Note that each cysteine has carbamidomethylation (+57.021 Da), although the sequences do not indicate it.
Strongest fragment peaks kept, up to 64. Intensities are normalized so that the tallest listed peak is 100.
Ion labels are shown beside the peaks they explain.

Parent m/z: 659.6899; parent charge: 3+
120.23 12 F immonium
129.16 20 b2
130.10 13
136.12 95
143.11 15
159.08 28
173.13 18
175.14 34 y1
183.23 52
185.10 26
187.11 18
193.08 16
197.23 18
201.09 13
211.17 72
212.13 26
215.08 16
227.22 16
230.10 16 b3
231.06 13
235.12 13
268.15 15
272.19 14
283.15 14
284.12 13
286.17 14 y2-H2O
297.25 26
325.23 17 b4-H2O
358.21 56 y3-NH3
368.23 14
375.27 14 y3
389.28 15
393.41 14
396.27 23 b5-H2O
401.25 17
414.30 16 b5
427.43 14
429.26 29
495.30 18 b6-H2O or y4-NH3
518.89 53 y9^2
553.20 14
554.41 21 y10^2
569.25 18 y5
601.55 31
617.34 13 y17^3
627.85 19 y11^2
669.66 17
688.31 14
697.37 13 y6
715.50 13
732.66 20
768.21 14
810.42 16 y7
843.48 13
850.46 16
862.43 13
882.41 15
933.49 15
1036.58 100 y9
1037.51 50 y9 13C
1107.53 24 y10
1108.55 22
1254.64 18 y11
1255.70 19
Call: AGTIAVPLFAPELQGHAER [99%]
Explained intensity: 40%
Cleavages seen: 11 of 18
Observed mass: 1976.048 Da
Order taken from the database: A1-G2, I4-A5, V6-L8, P11-E12, G15-H16, A17-E18

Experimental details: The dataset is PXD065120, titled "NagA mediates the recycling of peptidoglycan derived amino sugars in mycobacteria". The sample analysed here came from Mycolicibacterium smegmatis. The peptides come from proteins digested with trypsin. The instrument was Orbitrap Fusion. Expect fragment mass errors of up to 0.5 m/z.